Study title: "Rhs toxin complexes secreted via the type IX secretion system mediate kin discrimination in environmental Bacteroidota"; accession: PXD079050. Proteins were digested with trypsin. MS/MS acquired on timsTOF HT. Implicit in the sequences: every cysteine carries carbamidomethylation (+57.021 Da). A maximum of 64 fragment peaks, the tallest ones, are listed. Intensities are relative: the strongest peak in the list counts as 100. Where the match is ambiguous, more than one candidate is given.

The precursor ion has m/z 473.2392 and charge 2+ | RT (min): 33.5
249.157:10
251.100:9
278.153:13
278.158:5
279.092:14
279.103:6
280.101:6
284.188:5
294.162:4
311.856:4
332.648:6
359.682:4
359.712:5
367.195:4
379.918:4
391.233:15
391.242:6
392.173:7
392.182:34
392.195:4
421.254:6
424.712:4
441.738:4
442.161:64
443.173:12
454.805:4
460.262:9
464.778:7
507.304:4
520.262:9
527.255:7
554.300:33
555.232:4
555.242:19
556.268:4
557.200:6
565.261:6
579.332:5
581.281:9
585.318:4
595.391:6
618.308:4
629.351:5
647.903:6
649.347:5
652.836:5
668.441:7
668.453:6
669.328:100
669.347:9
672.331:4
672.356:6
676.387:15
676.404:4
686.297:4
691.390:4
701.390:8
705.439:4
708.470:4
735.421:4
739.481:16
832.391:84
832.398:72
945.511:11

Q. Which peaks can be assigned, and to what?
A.
- 249.157: a2
- 278.153: y2
- 391.242: y3
- 392.182: b3
- 442.161: int(YDY)
- 554.300: y4
- 555.242: b4
- 669.328: y5
- 832.391: y6

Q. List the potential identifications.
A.
#1 IYDYIMK (prob. 0.99)

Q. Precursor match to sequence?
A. The deviation from the calculated m/z of 473.2411 is -4.1 ppm.